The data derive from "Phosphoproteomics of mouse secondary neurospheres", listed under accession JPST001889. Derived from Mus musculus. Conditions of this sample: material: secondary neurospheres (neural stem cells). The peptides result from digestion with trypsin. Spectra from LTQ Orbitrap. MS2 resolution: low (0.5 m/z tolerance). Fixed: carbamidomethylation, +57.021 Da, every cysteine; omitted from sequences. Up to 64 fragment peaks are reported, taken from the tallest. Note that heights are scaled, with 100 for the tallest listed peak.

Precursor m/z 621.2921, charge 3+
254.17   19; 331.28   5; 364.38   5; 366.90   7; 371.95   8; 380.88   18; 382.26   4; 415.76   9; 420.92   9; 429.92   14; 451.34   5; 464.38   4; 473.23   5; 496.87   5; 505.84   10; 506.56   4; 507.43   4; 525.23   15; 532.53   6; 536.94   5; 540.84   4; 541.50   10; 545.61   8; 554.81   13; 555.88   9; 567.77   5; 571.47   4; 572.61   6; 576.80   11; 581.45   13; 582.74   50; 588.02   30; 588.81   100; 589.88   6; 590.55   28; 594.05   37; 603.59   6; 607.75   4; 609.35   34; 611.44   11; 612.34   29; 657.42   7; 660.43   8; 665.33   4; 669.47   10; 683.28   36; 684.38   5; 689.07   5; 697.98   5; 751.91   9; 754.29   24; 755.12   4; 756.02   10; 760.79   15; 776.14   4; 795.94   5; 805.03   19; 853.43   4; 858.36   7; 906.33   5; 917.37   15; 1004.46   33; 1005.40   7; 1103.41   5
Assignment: RPKS(+79.97)PLVSYAASGGS(+79.97)PK (confidence 98%)
Formula: C75H126N22O29P2 | Theoretical neutral mass: 1860.8536 Da | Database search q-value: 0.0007 | Stretches of unproven order: P5-L6, G14-K17
Peak labels:
254.17   19 "b2"; 331.28   5 "b6-H3PO4^2"; 364.38   5 "?"; 366.90   7 "?"; 371.95   8 "?"; 380.88   18 "b7-H3PO4^2"; 382.26   4 "b3"; 415.76   9 "?"; 420.92   9 "?"; 429.92   14 "b7^2"; 451.34   5 "b4-H3PO4"; 464.38   4 "?"; 473.23   5 "b8^2"; 496.87   5 "?"; 505.84   10 "b9-H3PO4^2"; 506.56   4 "?"; 507.43   4 "?"; 525.23   15 "y5"; 532.53   6 "?"; 536.94   5 "?"; 540.84   4 "?"; 541.50   10 "b10-H3PO4^2"; 545.61   8 "?"; 554.81   13 "b9^2"; 555.88   9 "?"; 567.77   5 "?"; 571.47   4 "?"; 572.61   6 "?"; 576.80   11 "b11-H3PO4^2"; 581.45   13 "b10-H2O^2"; 582.74   50 "?"; 588.02   30 "?"; 588.81   100 "p-H3PO4^3"; 589.88   6 "?"; 590.55   28 "b10^2"; 594.05   37 "?"; 603.59   6 "?"; 607.75   4 "?"; 609.35   34 "?"; 611.44   11 "?"; 612.34   29 "y6"; 657.42   7 "y13^2"; 660.43   8 "b12-H2O^2"; 665.33   4 "y7-H2O"; 669.47   10 "b12^2"; 683.28   36 "y7"; 684.38   5 "y7 isotope"; 689.07   5 "?"; 697.98   5 "b13^2"; 751.91   9 "?"; 754.29   24 "y8"; 755.12   4 "y8 isotope"; 756.02   10 "y15-H3PO4^2"; 760.79   15 "b15-H3PO4^2"; 776.14   4 "?"; 795.94   5 "?"; 805.03   19 "y15^2"; 853.43   4 "y16^2"; 858.36   7 "?"; 906.33   5 "?"; 917.37   15 "y9"; 1004.46   33 "y10"; 1005.40   7 "y10 isotope"; 1103.41   5 "y11"